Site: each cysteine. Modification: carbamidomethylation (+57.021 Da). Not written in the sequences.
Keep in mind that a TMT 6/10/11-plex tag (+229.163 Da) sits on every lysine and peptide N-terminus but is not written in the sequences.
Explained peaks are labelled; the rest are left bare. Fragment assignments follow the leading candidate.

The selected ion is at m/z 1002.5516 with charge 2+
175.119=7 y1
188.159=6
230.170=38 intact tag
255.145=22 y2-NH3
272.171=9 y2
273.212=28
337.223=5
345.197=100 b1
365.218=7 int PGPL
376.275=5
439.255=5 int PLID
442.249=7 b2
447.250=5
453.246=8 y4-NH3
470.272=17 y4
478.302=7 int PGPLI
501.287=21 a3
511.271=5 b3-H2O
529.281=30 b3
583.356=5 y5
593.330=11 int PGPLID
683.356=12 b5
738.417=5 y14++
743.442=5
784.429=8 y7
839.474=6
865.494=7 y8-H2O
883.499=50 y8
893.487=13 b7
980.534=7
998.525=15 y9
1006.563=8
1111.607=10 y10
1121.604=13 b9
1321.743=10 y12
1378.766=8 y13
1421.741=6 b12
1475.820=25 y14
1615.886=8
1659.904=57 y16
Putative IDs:
  DPSPGPLIDVSNIPTPR | 99%
Molecular formula: C86[13C]4H147N22[15N]O28; Mass error: -0.2 ppm; Backbone bonds with an ion: 13 of 16; Protein's organism: Mus musculus; Residues whose order the peaks leave open: P6-L7, S11-N12, P14-T15

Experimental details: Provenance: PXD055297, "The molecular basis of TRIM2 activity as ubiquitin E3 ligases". Organisms in this study: Homo sapiens and Mus musculus. The sample: method: TMT isobaric labelling, high pH reversed-phase fractionation, nanoLC-MS/MS DDA; fraction: fraction 11. Peptides were generated by digestion with trypsin. Method used for fragmentation: HCD.